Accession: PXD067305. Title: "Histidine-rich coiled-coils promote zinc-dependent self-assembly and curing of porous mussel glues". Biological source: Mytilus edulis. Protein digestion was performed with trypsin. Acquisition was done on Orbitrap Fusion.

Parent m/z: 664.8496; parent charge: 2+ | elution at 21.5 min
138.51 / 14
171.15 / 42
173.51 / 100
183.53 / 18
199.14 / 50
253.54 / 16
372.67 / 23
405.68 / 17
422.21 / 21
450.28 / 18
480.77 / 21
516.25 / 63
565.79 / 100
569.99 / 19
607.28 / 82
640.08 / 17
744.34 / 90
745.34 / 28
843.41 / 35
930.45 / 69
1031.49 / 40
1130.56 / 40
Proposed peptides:
* VVVTSVHGSRSGSG (90%)
Formula: C54H93N19O20
Bonds covered: 6 of 13
Measured neutral mass: 1327.685 Da
Specificity: one end was not made by the enzyme
Residues whose order the peaks leave open: G8-G14
Peaks accounted for:
y12++: 565.79
y8: 744.34
y7: 607.28
y10: 930.45
y11++: 516.25
b2: 199.14
a2: 171.15
y12: 1130.56
y11: 1031.49
y9: 843.41
y8++: 372.67
y9++: 422.21